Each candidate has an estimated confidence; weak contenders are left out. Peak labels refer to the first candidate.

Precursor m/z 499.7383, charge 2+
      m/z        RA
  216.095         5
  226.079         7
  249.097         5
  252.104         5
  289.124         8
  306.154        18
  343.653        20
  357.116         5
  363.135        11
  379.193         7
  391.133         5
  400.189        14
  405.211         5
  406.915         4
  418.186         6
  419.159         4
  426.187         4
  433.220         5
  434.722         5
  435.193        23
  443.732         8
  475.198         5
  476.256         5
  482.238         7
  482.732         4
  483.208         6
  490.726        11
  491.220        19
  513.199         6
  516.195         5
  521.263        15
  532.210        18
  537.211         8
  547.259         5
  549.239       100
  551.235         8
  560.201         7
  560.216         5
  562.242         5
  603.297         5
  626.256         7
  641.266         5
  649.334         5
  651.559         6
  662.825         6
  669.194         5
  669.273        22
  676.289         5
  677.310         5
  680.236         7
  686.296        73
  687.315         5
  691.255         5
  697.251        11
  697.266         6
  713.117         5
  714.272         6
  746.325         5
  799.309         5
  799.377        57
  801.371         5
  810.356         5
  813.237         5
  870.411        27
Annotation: 252.104 = int HN, 289.124 = y2-17, 306.154 = y2, 343.653 = y5^2, 400.189 = y6^2, 433.220 = b4-17, 435.193 = y3, 490.726 = precursor-18^2, 491.220 = precursor-17^2, 532.210 = y4-17, 547.259 = b5-17, 549.239 = y4, 669.273 = y5-17, 676.289 = b6-17, 686.296 = y5, 799.377 = y6, 870.411 = y7
Proposed sequence: QAIHNEMR (firm)
Modified residues: none
Precursor error: -14.3 ppm
Explained intensity: 60%
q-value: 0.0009
Order not shown by the fragments: M7-R8

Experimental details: Recorded for this sample: organism: Macaca fascicularis; material: sperm. Digested with trypsin. Which instrument? timsTOF Pro.